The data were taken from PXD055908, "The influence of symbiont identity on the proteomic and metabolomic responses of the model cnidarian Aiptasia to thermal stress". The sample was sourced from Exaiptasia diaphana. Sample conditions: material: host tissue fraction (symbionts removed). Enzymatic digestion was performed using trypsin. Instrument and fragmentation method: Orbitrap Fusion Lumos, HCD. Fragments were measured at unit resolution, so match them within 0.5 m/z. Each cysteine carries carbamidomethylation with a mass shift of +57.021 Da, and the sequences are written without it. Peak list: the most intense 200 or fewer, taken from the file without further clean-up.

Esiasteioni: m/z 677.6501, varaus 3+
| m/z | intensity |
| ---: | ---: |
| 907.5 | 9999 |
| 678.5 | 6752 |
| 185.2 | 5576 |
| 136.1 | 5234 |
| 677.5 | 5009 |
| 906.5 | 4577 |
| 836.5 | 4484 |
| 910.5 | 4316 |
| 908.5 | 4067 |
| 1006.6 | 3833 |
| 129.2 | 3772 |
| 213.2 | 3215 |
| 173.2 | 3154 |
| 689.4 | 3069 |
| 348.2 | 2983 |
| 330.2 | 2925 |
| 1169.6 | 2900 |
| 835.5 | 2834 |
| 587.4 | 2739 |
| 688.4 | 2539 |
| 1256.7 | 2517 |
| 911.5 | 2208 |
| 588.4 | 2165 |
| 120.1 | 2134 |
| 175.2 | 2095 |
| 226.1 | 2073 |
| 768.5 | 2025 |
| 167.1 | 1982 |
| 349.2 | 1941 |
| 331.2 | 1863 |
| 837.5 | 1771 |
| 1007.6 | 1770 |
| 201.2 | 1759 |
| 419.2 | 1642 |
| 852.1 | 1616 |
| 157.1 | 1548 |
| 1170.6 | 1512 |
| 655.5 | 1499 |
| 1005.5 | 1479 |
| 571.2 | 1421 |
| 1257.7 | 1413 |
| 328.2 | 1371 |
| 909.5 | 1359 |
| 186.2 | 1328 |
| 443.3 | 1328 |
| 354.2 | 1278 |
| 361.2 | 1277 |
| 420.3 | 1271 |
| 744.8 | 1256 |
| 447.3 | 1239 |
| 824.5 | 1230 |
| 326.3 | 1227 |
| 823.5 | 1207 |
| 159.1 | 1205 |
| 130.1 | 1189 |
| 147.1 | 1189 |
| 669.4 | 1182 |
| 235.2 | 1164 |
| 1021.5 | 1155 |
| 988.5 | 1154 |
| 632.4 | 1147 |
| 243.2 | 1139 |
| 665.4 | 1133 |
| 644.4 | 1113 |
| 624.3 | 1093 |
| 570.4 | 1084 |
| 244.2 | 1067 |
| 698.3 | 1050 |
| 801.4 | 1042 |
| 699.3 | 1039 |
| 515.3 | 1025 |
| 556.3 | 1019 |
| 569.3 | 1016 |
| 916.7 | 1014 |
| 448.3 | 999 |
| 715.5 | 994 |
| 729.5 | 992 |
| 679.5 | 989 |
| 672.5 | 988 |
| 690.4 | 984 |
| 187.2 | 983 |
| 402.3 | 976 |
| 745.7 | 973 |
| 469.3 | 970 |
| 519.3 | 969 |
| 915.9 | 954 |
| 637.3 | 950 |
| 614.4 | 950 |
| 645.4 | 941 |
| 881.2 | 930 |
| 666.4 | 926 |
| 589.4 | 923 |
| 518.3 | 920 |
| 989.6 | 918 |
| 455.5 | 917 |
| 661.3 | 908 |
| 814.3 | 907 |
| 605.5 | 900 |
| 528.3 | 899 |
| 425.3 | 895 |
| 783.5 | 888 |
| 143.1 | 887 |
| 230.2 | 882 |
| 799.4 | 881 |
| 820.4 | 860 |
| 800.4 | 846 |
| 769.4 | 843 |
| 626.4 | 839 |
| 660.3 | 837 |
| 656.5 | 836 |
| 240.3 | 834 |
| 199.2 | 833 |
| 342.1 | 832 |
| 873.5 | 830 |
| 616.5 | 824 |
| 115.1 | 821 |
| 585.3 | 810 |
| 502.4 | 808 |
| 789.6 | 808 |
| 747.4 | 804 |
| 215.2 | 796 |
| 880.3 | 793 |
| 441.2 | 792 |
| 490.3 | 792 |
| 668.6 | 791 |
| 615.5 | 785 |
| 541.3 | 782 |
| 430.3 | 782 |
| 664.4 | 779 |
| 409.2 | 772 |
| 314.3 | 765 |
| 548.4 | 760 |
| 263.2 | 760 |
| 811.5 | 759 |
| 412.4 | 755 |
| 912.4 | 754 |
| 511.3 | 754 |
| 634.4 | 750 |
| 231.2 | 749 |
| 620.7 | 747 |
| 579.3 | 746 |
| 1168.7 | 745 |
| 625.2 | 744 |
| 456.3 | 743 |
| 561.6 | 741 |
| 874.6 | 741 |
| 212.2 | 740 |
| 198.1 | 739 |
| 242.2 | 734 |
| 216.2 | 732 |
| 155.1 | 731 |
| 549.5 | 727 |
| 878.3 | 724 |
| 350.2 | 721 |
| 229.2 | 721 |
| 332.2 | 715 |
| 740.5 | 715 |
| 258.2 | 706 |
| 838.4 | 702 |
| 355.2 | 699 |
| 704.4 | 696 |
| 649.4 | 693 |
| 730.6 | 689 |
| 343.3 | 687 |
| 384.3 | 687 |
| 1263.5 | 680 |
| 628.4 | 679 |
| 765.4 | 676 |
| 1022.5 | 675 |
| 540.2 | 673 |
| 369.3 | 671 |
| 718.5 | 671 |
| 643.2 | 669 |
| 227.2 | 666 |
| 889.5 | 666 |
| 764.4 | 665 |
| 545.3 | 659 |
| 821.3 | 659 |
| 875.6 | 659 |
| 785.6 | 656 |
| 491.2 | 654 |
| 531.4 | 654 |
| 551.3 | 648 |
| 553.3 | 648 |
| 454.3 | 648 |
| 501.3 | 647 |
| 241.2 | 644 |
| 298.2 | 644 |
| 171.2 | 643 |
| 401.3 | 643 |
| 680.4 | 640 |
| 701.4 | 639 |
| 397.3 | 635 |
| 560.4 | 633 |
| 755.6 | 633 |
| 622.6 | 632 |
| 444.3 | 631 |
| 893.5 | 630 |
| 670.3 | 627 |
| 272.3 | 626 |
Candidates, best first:
1. VIDDPDLPQQPDECYVK (confidence 99%)
Mass error: -0.9 ppm; Bond coverage: 10 of 16; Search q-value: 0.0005; Protein match: Methanethiol oxidase (A0A913X4R7); Location: 371-387; Stretches of unproven order: V1-I2, D6-L7, P8-Q10, P11-D12, Y15-V16
Annotation:
mz,ion
147.1,y1+
409.2,y3+
569.3,y4+
698.3,y5+
910.5,y7+
1263.5,y10+
632.4,y10++
213.2,b2+
328.2,b3+
443.3,b4+
540.2,b5+
768.5,b7+
129.2,y1-H2O+
185.2,a2+
136.1,immonium Y
769.4,b7+ isotope
911.5,y7+ isotope